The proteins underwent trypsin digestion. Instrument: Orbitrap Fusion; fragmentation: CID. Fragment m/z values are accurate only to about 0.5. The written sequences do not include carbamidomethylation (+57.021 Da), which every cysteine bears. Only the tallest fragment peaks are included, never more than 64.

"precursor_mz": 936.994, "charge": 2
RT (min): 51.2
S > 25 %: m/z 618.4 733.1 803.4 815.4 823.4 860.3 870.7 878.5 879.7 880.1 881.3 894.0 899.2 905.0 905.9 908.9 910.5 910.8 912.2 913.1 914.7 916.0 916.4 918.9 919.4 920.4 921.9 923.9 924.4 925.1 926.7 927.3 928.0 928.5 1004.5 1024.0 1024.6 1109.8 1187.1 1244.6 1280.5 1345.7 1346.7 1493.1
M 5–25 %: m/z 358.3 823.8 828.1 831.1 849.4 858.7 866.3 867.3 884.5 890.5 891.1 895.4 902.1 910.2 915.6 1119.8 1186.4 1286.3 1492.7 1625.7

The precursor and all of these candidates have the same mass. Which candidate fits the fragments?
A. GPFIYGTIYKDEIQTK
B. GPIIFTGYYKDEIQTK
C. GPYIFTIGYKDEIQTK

Chosen: B (GPIIFTGYYKDEIQTK). b and y ions matched: 7 for A, 12 for B and 7 for C.

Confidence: near certain
Assignments:
1345.7	y11
803.4	y13++
928.0	p-H2O++
1244.6	y10
1346.7	y11 M+1
1024.6	y8
860.3	y14++
908.9	y15++
618.4	y5
358.3	y3-H2O
1625.7	b14
1492.7	y12
849.4	b8